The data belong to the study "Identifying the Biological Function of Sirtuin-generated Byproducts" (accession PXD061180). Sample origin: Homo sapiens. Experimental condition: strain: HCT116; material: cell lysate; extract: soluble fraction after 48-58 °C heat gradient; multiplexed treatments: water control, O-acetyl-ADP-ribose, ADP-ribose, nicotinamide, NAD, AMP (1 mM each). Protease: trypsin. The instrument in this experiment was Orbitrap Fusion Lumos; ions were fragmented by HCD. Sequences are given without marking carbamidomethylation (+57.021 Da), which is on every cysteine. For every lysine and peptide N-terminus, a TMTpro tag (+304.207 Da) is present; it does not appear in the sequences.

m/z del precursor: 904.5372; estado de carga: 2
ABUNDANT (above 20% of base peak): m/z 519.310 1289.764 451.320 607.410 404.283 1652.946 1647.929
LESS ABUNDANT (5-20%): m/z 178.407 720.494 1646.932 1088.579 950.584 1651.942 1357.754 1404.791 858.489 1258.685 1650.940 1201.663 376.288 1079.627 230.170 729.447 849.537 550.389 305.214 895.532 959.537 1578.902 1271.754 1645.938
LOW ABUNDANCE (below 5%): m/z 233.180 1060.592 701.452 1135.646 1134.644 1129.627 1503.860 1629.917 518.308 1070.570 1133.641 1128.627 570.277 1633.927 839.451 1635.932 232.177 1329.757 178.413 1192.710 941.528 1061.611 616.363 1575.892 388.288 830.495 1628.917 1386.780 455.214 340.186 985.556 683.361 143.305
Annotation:
451.320 → y1 +K
550.389 → y2 +V
607.410 → y3 +G
720.494 → y4 +L
849.537 → y5 +E
950.584 → y6 +T
1079.627 → y7 +E
1192.710 → y8 +L
1289.764 → y9 +P
1404.791 → y10 +D
404.283 → b1 +V
519.310 → b2 +D
616.363 → b3 +P
729.447 → b4 +L
858.489 → b5 +E
959.537 → b6 +T
1088.579 → b7 +E
1201.663 → b8 +L
1258.685 → b9 +G
1357.754 → b10 +V
1061.611 → y7-H2O
1271.754 → y9-H2O
1386.780 → y10-H2O
941.528 → b6-H2O
1070.570 → b7-H2O
376.288 → a1
701.452 → a4
830.495 → a5
1060.592 → a7
1329.757 → a10
895.532 → precursor-H2O++
340.186 → int(PLE)
455.214 → int(DPLE)
570.277 → int(PLETE)
683.361 → int(PLETEL)
305.214 → cleaved tag
Proposed sequence: VDPLETELGVK - 99%
Molecular formula: C69[13C]14H140N14[15N]4O25; Calculated mass: 1807.0588 Da; Mass error: +0.6 ppm; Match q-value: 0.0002; Residues whose order the peaks leave open: none